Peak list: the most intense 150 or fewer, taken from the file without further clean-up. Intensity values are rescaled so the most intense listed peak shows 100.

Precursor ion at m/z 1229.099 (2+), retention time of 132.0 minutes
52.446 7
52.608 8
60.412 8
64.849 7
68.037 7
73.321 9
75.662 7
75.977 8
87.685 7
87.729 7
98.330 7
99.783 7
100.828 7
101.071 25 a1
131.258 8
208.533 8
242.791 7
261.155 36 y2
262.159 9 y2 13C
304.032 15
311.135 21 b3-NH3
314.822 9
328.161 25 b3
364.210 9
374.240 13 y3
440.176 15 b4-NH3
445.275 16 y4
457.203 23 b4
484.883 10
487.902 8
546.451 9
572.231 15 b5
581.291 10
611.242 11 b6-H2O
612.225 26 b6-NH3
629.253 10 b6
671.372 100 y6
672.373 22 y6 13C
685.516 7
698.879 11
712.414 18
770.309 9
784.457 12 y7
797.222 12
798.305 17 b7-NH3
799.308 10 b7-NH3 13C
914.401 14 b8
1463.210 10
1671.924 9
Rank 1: QAQEDGWVPGETLFDIPEAINK (90%)
Theoretical neutral mass: 2456.1860 Da | Intensity explained: 62% | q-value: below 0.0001 | Precursor neutral mass: 2456.183 Da | Residues the ladder does not order: Q1-Q3, W7-V8, P9-D15, P17-E18, N21-K22

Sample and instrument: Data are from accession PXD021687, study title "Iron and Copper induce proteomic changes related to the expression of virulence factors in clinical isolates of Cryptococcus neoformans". Species: Cryptococcus neoformans VNI. Sample conditions: strain: clinical isolate 2807 (VNI); material: cytoplasmic protein extract of yeast cells; medium: minimal medium. For digestion, trypsin was used. Instrument = Q Exactive HF.